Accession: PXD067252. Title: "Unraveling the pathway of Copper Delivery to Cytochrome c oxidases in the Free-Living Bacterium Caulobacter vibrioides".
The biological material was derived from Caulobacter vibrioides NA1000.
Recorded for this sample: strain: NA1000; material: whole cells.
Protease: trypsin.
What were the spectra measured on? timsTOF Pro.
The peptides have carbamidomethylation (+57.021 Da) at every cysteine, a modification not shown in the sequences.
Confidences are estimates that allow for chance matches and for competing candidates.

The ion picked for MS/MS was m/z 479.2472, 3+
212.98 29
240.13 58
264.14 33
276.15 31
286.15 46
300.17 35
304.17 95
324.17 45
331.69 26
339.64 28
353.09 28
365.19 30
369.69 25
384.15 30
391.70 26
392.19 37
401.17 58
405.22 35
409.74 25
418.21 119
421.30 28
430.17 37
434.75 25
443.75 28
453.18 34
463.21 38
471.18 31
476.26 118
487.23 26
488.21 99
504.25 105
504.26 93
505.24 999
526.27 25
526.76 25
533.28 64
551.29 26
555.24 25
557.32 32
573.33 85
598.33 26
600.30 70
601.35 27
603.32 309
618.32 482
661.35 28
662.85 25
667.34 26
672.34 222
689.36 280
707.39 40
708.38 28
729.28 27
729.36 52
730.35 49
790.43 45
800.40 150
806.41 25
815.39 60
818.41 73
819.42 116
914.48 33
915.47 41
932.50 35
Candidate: DGLVHVS[-18.0106]QISNER
Conf.: favoured
Close rivals: D[-18.0106]GLVHVSQISNER (outside chance)
Too few site-determining ions to place the modification firmly.
Protein match: Polyribonucleotide nucleotidyltransferase (pnp, B8GWZ0)
Organism: Caulobacter vibrioides
Fragment assignments for the first candidate:
212.98 29 ?
240.13 58 ?
264.14 33 ?
276.15 31 ?
286.15 46 y2-H2O
300.17 35 ?
304.17 95 y2
324.17 45 ?
331.69 26 ?
339.64 28 ?
353.09 28 ?
365.19 30 ?
369.69 25 ?
384.15 30 ?
391.70 26 ?
392.19 37 ?
401.17 58 ?
405.22 35 int VHVS[-18.0106]
409.74 25 ?
418.21 119 y3
421.30 28 ?
430.17 37 ?
434.75 25 ?
443.75 28 ?
453.18 34 ?
463.21 38 ?
471.18 31 ?
476.26 118 ?
487.23 26 y4-H2O
488.21 99 y4-NH3
504.25 105 b5-H2O
504.26 93 ?
505.24 999 y4
526.27 25 y9(2+)
526.76 25 ?
533.28 64 ?
551.29 26 ?
555.24 25 ?
557.32 32 ?
573.33 85 ?
598.33 26 ?
600.30 70 y5-H2O
601.35 27 ?
603.32 309 b6-H2O
618.32 482 y5
661.35 28 ?
662.85 25 ?
667.34 26 ?
672.34 222 b7-H2O
689.36 280 ?
707.39 40 ?
708.38 28 ?
729.28 27 ?
729.36 52 y6-NH3
730.35 49 ?
790.43 45 a8
800.40 150 b8-H2O
806.41 25 ?
815.39 60 y7
818.41 73 b8
819.42 116 ?
914.48 33 y8
915.47 41 ?
932.50 35 ?